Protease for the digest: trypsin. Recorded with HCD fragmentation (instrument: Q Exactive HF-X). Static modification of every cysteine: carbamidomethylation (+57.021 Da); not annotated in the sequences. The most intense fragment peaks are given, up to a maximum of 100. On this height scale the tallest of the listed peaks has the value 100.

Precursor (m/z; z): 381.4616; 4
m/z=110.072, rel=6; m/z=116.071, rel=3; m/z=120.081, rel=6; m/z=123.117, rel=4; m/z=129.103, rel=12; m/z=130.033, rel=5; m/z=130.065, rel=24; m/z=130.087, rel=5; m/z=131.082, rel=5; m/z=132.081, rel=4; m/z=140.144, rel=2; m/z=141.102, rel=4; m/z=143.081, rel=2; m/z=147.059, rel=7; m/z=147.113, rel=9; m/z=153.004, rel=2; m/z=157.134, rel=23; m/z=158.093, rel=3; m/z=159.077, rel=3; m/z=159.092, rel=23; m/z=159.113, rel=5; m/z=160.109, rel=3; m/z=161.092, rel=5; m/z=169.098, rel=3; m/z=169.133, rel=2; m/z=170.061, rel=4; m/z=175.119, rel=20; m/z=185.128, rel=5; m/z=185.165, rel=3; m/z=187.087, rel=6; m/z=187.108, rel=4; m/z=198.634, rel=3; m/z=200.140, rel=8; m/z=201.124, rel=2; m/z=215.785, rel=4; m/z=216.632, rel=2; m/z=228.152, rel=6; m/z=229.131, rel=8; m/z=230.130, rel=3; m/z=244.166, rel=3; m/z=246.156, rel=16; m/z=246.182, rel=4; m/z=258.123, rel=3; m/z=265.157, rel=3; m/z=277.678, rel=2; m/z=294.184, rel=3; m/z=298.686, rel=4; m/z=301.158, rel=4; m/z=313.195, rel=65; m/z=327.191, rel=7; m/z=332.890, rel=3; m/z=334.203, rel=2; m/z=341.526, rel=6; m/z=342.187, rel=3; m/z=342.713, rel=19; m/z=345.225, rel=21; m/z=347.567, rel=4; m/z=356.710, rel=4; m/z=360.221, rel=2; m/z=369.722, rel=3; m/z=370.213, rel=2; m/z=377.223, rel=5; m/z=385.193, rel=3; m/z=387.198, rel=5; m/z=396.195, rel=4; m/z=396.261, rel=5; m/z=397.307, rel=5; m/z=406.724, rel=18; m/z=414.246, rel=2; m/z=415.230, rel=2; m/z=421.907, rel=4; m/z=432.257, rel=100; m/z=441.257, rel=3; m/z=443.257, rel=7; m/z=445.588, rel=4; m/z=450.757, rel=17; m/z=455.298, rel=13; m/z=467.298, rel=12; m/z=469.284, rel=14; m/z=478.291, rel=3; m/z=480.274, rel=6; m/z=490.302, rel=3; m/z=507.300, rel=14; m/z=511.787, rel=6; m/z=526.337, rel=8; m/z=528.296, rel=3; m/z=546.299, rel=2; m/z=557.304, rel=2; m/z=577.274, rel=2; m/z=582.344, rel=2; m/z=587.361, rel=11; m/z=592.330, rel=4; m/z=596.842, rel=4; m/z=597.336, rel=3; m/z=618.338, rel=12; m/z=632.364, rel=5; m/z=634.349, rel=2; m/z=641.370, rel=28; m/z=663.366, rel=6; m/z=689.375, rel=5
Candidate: TSAAGIHFAAPPARR (0.90)
Molecular formula: C67H107N23O18 | Monoisotopic mass: 1521.8164 Da | Error: +0.6 ppm | Share of listed intensity explained: 11% | Observed mass: 1521.817 Da | Stretches of unproven order: T1-S2, G5-I6, P11-R14
Ion assignments: 175.12 -> y1, 298.69 -> y5²⁺, 334.20 -> y6²⁺, 369.72 -> y7²⁺, 443.26 -> y8²⁺, 511.79 -> y9²⁺, 341.53 -> y9³⁺, 596.84 -> y11²⁺, 632.36 -> y12²⁺, 421.91 -> y12³⁺, 445.59 -> y13³⁺, 158.09 -> y1-NH3, 161.09 -> a2, 110.07 -> imm(H), 120.08 -> imm(F)